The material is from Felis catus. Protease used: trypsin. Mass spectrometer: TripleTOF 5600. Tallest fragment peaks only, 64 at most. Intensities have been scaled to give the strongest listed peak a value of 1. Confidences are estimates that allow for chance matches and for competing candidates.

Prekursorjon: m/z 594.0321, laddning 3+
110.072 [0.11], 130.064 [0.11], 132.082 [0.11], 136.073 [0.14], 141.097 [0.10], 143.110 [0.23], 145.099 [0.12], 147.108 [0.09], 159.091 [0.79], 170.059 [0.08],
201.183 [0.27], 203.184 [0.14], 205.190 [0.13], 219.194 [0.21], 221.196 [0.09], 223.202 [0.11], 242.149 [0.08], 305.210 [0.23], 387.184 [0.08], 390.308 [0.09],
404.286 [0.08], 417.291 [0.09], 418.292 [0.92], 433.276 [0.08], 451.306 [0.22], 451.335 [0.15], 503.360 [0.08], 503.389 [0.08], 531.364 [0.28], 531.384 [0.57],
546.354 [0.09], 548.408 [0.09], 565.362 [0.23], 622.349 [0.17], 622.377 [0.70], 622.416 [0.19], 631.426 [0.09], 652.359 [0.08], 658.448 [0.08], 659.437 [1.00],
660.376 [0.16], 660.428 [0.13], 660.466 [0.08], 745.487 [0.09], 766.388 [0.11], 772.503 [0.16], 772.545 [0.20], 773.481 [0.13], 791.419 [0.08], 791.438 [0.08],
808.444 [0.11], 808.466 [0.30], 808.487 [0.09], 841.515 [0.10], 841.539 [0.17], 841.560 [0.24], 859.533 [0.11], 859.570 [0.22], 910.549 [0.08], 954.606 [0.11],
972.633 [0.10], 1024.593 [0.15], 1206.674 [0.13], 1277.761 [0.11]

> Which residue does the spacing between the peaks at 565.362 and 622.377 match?
With a residue mass of 57.021, glycine (G) matches the gap of 57.015.

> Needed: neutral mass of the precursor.
1779.074 Da; that is (m/z − 1.00728) times 3.

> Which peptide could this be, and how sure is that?
(+304.21)-LLQISLWGNK(+304.21)
Confidence: 99%
Also possible: none

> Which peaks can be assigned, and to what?
565.362 → y2+
622.377 → y3+
808.466 → y4+
418.292 → b1+
531.384 → b2+
659.437 → b3+
859.570 → b5+
972.633 → b6+
791.438 → y4-NH3+
841.539 → b5-H2O+
390.308 → a1+
503.389 → a2+
242.149 → int(LQ)
159.091 → immonium W
305.210 → whole tag

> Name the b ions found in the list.
b1, b2, b3, b5 and b6.

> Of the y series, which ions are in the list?
y2, y3 and y4.

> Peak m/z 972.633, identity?
The identity of the m/z 972.633 peak is b6+: the first 6 residues (LLQISL), charge 1+.

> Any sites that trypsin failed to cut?
Missed cleavages: none.